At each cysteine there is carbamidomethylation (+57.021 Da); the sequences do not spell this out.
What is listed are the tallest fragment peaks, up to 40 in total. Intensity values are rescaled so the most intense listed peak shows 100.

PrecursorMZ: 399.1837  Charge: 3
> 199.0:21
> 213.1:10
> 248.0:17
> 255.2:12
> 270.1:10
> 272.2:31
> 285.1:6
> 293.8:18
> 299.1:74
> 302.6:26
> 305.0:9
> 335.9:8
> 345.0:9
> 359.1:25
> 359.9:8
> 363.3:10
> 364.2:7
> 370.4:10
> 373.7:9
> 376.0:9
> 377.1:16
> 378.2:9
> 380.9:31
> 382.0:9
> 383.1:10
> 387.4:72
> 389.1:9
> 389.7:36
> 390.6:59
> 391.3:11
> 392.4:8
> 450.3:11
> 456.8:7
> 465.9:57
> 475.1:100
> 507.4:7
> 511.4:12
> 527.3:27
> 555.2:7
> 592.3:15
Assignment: SCEKSPGSTSR
Certainty: 99%
Runners-up: none in contention
Mods: only the fixed ones
Formula: C45H78N16O20S
Calculated monoisotopic mass: 1194.5299 Da
Mass error: -0.5 ppm
Intensity explained: 29%
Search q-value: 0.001
Organism: Mus musculus
Fragment assignments: 363.3 -> y3 +TSR; 450.3 -> y4 +S; 507.4 -> y5 +G; 302.6 -> y6++ +P; 475.1 -> y9++ +EKS; 248.0 -> b2 +SC; 377.1 -> b3 +E; 592.3 -> b5 +KS; 373.7 -> b7++ +PG; 511.4 -> b10++ +STS; 359.1 -> b3-H2O

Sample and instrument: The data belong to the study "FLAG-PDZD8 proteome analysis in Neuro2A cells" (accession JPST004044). The sample comes from Mus musculus. The study identifies proteins that associate with PDZD8 in mouse neuroblastoma Neuro2A cells. FLAG-PDZD8 complexes were immunopurified from cells stably expressing FLAG-PDZD8 or a control vector, and peptides found in the control were subtracted to define PDZD8 interactors. The protease here was trypsin. Data were collected on LTQ Orbitrap. Fragment tolerance: 0.5 m/z.